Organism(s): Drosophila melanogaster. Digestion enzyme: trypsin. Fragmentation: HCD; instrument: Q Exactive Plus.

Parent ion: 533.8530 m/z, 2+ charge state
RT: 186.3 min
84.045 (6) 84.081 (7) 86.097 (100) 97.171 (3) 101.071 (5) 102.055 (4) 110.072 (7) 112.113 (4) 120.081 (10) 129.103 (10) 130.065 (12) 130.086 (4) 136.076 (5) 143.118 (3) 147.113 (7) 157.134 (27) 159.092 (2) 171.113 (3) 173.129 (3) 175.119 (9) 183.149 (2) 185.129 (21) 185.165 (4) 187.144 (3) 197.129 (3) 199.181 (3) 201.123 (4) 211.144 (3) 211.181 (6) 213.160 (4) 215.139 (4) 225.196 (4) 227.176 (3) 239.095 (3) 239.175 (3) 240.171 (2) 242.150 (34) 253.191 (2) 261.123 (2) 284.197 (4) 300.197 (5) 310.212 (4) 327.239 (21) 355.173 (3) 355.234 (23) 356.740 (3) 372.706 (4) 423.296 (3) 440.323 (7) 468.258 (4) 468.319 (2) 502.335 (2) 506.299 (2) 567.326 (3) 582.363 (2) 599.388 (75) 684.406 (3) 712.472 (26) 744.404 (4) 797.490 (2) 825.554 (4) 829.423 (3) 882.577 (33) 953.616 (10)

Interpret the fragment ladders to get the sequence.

From precursor m/z 533.8530 and charge 2+, the neutral mass comes to 1065.691 Da.

y ladder (C-terminus first), start = water + proton (19.018):
y1 175.119: +156.101 = R
y ion 502.335: +327.216 = a gap that this step does not resolve
y ion 599.388: +97.053 = P
y ion 712.472: +113.084 = L/I
y ion 825.554: +113.082 = L/I
y ion 882.577: +57.023 = G
y ion 953.616: +71.039 = A
From the last y ion to the whole peptide (MH+): 113.08 = L/I

Take a proton (1.007) as the start and read the b series from the N-terminus:
b2 185.129: +184.122 = maybe A + L/I; order not shown
b3 242.150: +57.021 = G
b4 355.234: +113.084 = L/I
b5 468.319: +113.085 = L/I

What the steps support is LAGLLP<327.216>R; they leave the rest open. L stands for leucine or isoleucine, which have the same mass.

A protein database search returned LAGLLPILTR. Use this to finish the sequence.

Gap 327.216 -> ILT (327.216)
The whole peptide comes to 1065.691 Da, against 1065.691 measured.

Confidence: 99%
Peaks accounted for: 86.10 -> Imm-L/I | 599.39 -> y5 | 242.15 -> b3 | 882.58 -> y8 | 157.13 -> a2 | 712.47 -> y6 | 355.23 -> b4 | 327.24 -> a4 | 185.13 -> b2 | 953.62 -> y9 | 175.12 -> y1 | 440.32 -> a5 | 300.20 -> y5++ | 215.14 -> int. LT | 284.20 -> int. GLL | 825.55 -> y7 | 197.13 -> int. LT-H2O | 171.11 -> int. GL | 143.12 -> int. GL-CO | 187.14 -> int. LT-CO | 199.18 -> int. LL-CO | 227.18 -> int. LL | 356.74 -> y6++ | 211.14 -> int. LP | 468.32 -> b5 | 502.34 -> y4 | 582.36 -> y5-NH3 | 183.15 -> int. LP-CO